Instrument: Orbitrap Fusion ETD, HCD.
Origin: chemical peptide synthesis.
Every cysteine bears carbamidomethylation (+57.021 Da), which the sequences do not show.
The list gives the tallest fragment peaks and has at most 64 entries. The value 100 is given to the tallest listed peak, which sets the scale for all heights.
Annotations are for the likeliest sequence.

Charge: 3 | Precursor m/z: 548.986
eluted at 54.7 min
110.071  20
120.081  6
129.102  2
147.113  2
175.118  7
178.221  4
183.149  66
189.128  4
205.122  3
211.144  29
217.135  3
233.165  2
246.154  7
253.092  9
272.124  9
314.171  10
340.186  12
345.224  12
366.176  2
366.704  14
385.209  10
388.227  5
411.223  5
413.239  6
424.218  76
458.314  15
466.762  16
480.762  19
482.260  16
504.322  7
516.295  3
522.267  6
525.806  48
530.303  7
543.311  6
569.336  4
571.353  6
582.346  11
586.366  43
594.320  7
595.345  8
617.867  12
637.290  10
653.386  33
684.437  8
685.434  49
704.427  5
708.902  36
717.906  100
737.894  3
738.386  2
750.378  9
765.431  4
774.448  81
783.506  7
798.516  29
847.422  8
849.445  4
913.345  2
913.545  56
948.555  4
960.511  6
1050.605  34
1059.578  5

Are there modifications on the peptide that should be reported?
No, none.

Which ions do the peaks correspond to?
[(717.906, "y13^2"), (774.448, "y14^2"), (424.218, "b8^2"), (183.149, "a2"), (913.545, "y8"), (685.434, "y6"), (525.806, "y9^2"), (586.366, "y5"), (708.902, "y13-H2O^2"), (1050.605, "y9"), (653.386, "y12^2"), (211.144, "b2"), (798.516, "y7"), (110.071, "imm H"), (480.762, "b9^2"), (482.260, "b5"), (366.704, "b7^2"), (340.186, "b3"), (345.224, "y3"), (617.867, "y11^2"), (582.346, "y10^2"), (314.171, "internal LEA"), (385.209, "internal LEAA"), (272.124, "internal EAA"), (253.092, "internal HD"), (595.345, "b6"), (847.422, "b8"), (246.154, "y2"), (175.118, "y1"), (594.320, "b11^2"), (960.511, "b9"), (543.311, "parent-NH3^3"), (1059.578, "b10"), (411.223, "b4"), (569.336, "y5-NH3"), (366.176, "internal IHD")]

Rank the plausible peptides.
PLEAAIHDIVQLVAR (99%)

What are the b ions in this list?
b2, b3, b4, b5, b6, b7, b8, b9, b10 and b11.

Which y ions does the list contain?
y1, y2, y3, y5, y6, y7, y8, y9, y10, y11, y12, y13 and y14.